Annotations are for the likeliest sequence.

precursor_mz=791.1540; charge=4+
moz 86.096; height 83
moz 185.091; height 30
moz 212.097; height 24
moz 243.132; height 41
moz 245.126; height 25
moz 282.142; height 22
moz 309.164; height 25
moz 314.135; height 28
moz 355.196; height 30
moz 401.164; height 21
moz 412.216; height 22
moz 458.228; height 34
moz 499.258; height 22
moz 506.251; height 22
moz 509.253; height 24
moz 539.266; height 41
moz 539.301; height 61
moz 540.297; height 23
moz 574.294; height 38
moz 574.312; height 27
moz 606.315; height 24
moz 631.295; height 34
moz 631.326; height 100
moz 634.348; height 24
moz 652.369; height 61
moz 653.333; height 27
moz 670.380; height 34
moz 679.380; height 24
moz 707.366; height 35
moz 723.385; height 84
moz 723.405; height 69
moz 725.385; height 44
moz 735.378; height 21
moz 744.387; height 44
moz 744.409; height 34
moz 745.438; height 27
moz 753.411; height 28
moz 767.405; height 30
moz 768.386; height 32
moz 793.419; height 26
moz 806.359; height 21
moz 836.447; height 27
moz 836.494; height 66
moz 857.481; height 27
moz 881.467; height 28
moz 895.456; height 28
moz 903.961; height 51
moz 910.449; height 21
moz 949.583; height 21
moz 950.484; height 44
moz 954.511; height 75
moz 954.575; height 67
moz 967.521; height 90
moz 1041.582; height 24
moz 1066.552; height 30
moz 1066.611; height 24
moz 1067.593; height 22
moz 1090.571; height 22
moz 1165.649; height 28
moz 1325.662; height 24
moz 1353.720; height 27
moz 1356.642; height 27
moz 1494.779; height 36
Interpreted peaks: 574.294 y6; 631.326 y7 +G; 744.409 y8 +L; 857.481 y9 +I; 1041.582 y11 +SP; 1353.720 y14 +PSQ; 670.380 b7; 881.467 b9 +PN; 499.258 y5-18; 355.196 b4-18; 652.369 b7-18; 86.096 L/I immonium
Peptide candidates:
1. ATSLPSIPNPFPELC[+57.0215]SPPSQSPILGGPSSAR, strong
Mods: carbamidomethylation on C15 | Formula: C139H221N37O45S | Calculated mass: 3160.5863 Da | From protein: Growth factor receptor-bound protein 7 (GRB7, Q14451) | Protein's organism: Homo sapiens | Order not shown by the fragments: A1-I7, P8-N9, P10-P17, P18-Q20, S21-P22, G26-R31

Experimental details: Sample origin: Homo sapiens. Recorded for this sample: material: induced pluripotent stem cells; strain: 32R1-P32. Proteolytic enzyme: trypsin. The instrument was TripleTOF 5600.